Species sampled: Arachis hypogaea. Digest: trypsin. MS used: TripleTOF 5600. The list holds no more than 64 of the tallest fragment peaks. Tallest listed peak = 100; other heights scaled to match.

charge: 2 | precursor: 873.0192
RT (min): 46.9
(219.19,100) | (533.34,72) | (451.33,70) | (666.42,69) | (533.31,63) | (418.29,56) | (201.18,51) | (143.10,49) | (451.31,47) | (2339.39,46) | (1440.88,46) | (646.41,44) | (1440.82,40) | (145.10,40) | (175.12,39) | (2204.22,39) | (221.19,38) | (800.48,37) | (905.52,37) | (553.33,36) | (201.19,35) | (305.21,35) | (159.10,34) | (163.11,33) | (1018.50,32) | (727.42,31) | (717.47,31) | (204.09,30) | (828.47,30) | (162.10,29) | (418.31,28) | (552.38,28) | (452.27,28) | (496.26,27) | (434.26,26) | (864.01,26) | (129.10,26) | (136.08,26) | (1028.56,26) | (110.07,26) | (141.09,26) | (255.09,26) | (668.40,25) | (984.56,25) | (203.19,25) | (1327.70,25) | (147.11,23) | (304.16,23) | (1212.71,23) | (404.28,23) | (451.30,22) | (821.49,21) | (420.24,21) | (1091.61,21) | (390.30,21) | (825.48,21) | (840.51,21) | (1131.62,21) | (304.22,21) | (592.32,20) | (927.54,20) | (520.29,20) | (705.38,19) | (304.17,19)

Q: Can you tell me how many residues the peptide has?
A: It contains 10 residues.

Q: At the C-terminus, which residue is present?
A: K, that is, lysine.

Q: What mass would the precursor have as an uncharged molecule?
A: The neutral mass is 1744.024 Da, from (m/z − 1.00728) × 2.

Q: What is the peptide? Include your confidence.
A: [iTRAQ8plex]-LDLATSLFEK[iTRAQ8plex] (0.99)

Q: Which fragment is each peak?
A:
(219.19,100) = ? | (533.34,72) = ? | (451.33,70) = ? | (666.42,69) = ? | (533.31,63) = b2 | (418.29,56) = b1 | (201.18,51) = ? | (143.10,49) = ? | (451.31,47) = y1 | (2339.39,46) = ? | (1440.88,46) = ? | (646.41,44) = b3 | (1440.82,40) = ? | (145.10,40) = ? | (175.12,39) = ? | (2204.22,39) = ? | (221.19,38) = ? | (800.48,37) = b5-H2O | (905.52,37) = b6 | (553.33,36) = ? | (201.19,35) = ? | (305.21,35) = tag ion | (159.10,34) = ? | (163.11,33) = ? | (1018.50,32) = ? | (727.42,31) = y3 | (717.47,31) = ? | (204.09,30) = ? | (828.47,30) = ? | (162.10,29) = ? | (418.31,28) = ? | (552.38,28) = ? | (452.27,28) = ? | (496.26,27) = ? | (434.26,26) = ? | (864.01,26) = prec-H2O^2 | (129.10,26) = ? | (136.08,26) = ? | (1028.56,26) = ? | (110.07,26) = ? | (141.09,26) = ? | (255.09,26) = ? | (668.40,25) = ? | (984.56,25) = ? | (203.19,25) = ? | (1327.70,25) = ? | (147.11,23) = ? | (304.16,23) = ? | (1212.71,23) = y8 | (404.28,23) = ? | (451.30,22) = ? | (821.49,21) = ? | (420.24,21) = ? | (1091.61,21) = ? | (390.30,21) = a1 | (825.48,21) = ? | (840.51,21) = y4 | (1131.62,21) = ? | (304.22,21) = ? | (592.32,20) = ? | (927.54,20) = y5 | (520.29,20) = ? | (705.38,19) = ? | (304.17,19) = ?